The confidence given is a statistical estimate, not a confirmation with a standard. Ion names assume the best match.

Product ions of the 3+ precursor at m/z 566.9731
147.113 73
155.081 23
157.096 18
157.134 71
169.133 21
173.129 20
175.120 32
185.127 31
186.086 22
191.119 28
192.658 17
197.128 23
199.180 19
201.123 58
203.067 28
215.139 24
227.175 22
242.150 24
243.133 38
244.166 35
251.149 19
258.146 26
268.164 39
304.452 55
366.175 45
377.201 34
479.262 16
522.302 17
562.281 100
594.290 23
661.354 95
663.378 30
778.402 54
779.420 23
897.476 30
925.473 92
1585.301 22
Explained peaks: 147.113 y1, 377.201 y3, 562.281 y5, 661.354 y6, 185.127 b2, 663.378 b6, 778.402 b7, 925.473 b8, 258.146 y2-H2O, 157.134 a2, 897.476 a8, 157.096 VG internal, 186.086 GQ internal, 251.149 LH internal, 366.175 DLH internal, 479.262 LDLH internal
Putative peptide: ALDLHLDFIVGQTEK (0.99)
Formula: C77H123N19O24
Calculated monoisotopic mass: 1697.8988 Da
Matched intensity: 56%
Bond coverage: 8 of 14
From protein: Helicase SRCAP (SRCAP, Q6ZRS2)
Organism: Homo sapiens
Observed mass: 1697.897 Da
Order not fixed by the main ion series: A1-L2, D3-L6, G11-Q12, T13-E14

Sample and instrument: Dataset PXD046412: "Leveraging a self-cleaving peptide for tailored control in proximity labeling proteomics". The sample originates from Homo sapiens. Recorded for this sample: material: cells; extract: streptavidin pull-down of biotinylated proteins. The protease here was trypsin. Instrument | Q Exactive HF. Fragments with a clear isotope pattern were recalculated as singly charged ions.